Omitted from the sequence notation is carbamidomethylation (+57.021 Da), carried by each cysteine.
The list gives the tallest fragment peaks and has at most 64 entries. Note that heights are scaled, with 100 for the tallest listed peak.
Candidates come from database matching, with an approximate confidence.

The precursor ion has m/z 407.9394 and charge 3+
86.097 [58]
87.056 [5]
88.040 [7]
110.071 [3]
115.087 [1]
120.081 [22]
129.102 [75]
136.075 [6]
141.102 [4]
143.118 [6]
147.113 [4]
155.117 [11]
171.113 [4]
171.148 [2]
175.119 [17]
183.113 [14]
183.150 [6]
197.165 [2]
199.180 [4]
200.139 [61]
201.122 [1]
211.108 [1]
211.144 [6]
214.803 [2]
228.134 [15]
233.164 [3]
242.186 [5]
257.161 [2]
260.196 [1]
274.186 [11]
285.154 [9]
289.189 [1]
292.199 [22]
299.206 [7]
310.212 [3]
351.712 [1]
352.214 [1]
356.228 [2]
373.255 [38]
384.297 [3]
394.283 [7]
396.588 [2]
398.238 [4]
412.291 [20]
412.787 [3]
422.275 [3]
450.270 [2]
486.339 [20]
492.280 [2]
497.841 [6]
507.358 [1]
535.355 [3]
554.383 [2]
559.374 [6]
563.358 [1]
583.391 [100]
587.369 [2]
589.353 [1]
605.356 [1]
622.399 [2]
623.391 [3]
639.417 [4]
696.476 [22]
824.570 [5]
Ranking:
#1 NLGLKIPLVVR	99%
Modifications: none; Formula: C57H104N16O13; Explained intensity: 69%; Bond coverage: 10 of 10; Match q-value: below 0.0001; Source protein: Succinate--CoA ligase [GDP-forming] subunit beta, mitochondrial (100123453, A0A7M7QLG8); Protein's organism: Nasonia vitripennis
Assignments: 175.12 (y1), 274.19 (y2), 373.26 (y3), 486.34 (y4), 583.39 (y5), 292.20 (y5++), 696.48 (y6), 824.57 (y7), 412.79 (y7++), 497.84 (y9++), 554.38 (y10++), 228.13 (b2), 285.15 (b3), 398.24 (b4), 639.42 (b6), 356.23 (y3-NH3), 211.11 (b2-NH3), 87.06 (a1), 200.14 (a2), 257.16 (a3), 143.12 (int. LG-CO), 171.11 (int. LG), 183.15 (int. IP-CO), 211.14 (int. IP), 242.19 (int. LK), 299.21 (int. GLK), 310.21 (int. PLV), 412.29 (int. LGLK), 86.10 (Imm-L/I)

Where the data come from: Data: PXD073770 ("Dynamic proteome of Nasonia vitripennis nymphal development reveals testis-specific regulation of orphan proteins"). Sample species: Nasonia vitripennis. The protease used was trypsin. The instrument used was Q Exactive HF.